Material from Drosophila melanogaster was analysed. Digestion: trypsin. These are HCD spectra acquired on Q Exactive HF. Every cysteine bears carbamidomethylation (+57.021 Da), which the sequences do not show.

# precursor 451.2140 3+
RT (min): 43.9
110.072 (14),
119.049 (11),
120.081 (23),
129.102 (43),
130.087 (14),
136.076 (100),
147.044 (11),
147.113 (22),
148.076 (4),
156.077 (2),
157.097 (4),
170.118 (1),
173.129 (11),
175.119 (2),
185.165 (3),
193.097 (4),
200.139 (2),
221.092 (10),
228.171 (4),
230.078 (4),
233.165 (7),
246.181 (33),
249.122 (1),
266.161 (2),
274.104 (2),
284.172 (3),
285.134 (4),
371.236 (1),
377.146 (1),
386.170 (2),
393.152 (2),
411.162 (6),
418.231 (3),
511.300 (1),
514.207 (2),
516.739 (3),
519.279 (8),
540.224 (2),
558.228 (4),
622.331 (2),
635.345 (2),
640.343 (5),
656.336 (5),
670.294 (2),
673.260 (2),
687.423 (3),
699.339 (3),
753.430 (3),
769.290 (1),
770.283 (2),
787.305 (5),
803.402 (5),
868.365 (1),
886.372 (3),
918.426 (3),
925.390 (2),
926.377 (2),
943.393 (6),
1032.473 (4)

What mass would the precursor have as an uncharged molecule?
That works out to 1350.620 Da: (m/z − 1.00728) × 3.

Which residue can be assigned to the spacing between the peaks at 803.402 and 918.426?
Here the gap is 115.024, a match for aspartate (D) with its residue mass of 115.027.

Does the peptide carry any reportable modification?
No, none.

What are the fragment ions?
136.08 is imm. Y; 129.10 is y1-H2O; 246.18 is y2; 120.08 is imm. F; 147.11 is y1; 130.09 is y1-NH3; 110.07 is imm. H; 221.09 is b2; 519.28 is y5; 411.16 is int HTGD; 656.34 is y6; 803.40 is y7; 193.10 is a2; 230.08 is int ND; 157.10 is int GV; 228.17 is y2-H2O; 1032.47 is y9; 285.13 is int FH; 918.43 is y8; 418.23 is y4; 516.74 is y9++; 274.10 is int TGD; 514.21 is int NDFH; 386.17 is int GVND; 377.15 is int NDF

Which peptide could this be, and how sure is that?
YGVNDFHTGDVK (prob. 99%)

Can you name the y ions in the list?
y1, y2, y4, y5, y6, y7, y8 and y9.

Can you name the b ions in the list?
b2.

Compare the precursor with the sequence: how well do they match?
Error in ppm: -0.2 (calculated m/z 451.2141).

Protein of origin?
Cuticular protein 66Cb (Cpr66Cb, Q9VSH7), residues 93 to 104.